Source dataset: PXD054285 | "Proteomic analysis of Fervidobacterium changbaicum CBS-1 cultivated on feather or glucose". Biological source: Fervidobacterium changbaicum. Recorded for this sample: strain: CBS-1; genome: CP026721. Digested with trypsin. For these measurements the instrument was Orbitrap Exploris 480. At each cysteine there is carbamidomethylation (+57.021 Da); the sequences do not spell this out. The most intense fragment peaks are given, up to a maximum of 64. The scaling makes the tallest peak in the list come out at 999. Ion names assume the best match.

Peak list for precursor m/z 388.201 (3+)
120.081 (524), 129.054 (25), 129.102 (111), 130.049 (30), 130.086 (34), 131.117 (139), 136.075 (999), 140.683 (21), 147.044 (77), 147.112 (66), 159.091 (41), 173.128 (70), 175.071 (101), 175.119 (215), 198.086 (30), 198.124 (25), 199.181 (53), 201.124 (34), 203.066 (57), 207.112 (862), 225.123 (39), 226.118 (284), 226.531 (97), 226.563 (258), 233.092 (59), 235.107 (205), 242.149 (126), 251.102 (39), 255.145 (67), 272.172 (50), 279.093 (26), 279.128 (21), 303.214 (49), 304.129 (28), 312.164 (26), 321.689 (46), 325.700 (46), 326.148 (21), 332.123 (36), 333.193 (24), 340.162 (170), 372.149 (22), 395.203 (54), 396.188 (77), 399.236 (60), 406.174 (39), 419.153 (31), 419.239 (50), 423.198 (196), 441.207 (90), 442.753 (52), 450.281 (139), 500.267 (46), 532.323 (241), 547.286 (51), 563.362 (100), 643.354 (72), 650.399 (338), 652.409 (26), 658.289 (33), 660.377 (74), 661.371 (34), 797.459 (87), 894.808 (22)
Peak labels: 175.119 -> y1 +R, 303.214 -> y2 +K, 450.281 -> y3 +F, 563.362 -> y4 +L, 650.399 -> y5 +S, 325.700 -> y5^2+, 797.459 -> y6 +F, 399.236 -> y6^2+, 442.753 -> y7^2+ +S, 500.267 -> y8^2+ +D, 279.093 -> b2 +YD, 251.102 -> a2, 120.081 -> Imm-F, 136.075 -> Imm-Y
Possible identities:
1) YDSFSLFKR (prob. 99%)
Mods: none | Molecular formula: C55H79N13O15 | Explained intensity: 38% | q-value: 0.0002 | From protein: Uncharacterized protein (CBS1_02750, A0ABX5QQV5) | Protein's organism: Fervidobacterium changbaicum | Residues the ladder does not order: none